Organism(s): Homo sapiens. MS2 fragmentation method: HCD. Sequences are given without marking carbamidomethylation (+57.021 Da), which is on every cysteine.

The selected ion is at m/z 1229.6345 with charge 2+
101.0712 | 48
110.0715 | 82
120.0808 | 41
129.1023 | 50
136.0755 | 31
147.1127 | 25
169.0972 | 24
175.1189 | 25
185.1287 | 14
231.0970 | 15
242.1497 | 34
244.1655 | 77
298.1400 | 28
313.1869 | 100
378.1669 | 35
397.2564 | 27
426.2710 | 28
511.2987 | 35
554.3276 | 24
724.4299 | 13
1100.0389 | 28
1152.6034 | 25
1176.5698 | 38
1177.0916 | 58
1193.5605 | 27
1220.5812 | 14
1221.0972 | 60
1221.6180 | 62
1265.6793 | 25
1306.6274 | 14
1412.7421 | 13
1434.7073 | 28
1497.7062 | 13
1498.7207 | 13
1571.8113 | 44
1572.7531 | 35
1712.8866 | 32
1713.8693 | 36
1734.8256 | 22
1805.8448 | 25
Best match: LAQLQVAYHQLFQEYDNHIK
P(correct): 0.99
Modifications: none; Theoretical neutral mass: 2457.2441 Da; Error: +4.2 ppm; Explained intensity: 60%; Bonds covered: 14 of 19; Protein match: NF-kappa-B essential modulator (IKBKG, Q9Y6K9); Residues: 227-246; Protein's organism: Homo sapiens; Observed mass: 2457.254 Da; Order not fixed by the main ion series: L1-A2, Y8-H9, Q13-D16
Fragment ions: y1 at 147.1127, y3 at 397.2564, y4 at 511.2987, y9 at 1193.5605, y10 at 1306.6274, y11 at 1434.7073, y13 at 1734.8256, y14 at 1805.8448, b2 at 185.1287, b3 at 313.1869, b4 at 426.2710, b5 at 554.3276, b7 at 724.4299, b10 at 1152.6034, b11 at 1265.6793, b12 at 1412.7421, b18^2 at 1100.0389, y1-H2O at 129.1023, parent-NH3^2 at 1221.0972, QL internal at 242.1497, immonium Q at 101.0712, immonium H at 110.0715, immonium F at 120.0808, immonium Y at 136.0755